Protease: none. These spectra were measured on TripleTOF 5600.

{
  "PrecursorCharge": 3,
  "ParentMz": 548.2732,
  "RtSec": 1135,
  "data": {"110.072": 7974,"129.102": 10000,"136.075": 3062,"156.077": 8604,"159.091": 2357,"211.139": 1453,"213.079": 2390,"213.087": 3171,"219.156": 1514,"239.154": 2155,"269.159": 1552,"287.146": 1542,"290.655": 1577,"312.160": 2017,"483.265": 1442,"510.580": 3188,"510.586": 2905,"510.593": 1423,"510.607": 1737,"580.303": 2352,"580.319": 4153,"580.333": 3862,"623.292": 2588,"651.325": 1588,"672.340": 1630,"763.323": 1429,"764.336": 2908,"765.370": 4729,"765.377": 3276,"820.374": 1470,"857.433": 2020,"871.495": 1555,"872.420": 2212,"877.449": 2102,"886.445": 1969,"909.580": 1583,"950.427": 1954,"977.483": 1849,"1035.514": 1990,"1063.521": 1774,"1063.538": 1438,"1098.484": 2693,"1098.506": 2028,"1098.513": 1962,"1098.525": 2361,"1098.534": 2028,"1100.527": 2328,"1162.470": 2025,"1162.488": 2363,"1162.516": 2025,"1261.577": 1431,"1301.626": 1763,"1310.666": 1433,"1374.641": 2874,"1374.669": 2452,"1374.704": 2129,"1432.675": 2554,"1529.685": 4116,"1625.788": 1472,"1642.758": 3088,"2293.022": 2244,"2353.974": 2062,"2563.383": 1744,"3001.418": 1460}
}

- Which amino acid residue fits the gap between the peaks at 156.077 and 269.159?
  Observed 113.082, residue mass 113.084, matched to leucine or isoleucine (L/I).

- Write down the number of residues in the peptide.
  It has 13 residues.

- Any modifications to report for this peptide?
  Yes. Mods: oxidation on M4.

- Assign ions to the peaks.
  110.072,imm H
136.075,imm Y
156.077,y1
159.091,imm W
211.139,b2
269.159,y2
290.655,y5^2+
312.160,int(PDV)
483.265,y4
510.580,y12^3+
580.303,y5
764.336,int(PEM(ox)RAY)
765.370,y12^2+
877.449,b7
1035.514,a8
1063.521,b8
1310.666,b11-64
1374.641,b11
1432.675,y11
1529.685,y12

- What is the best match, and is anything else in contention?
  LPEM(ox)RAYWPDVIH
Confidence in the match: 99%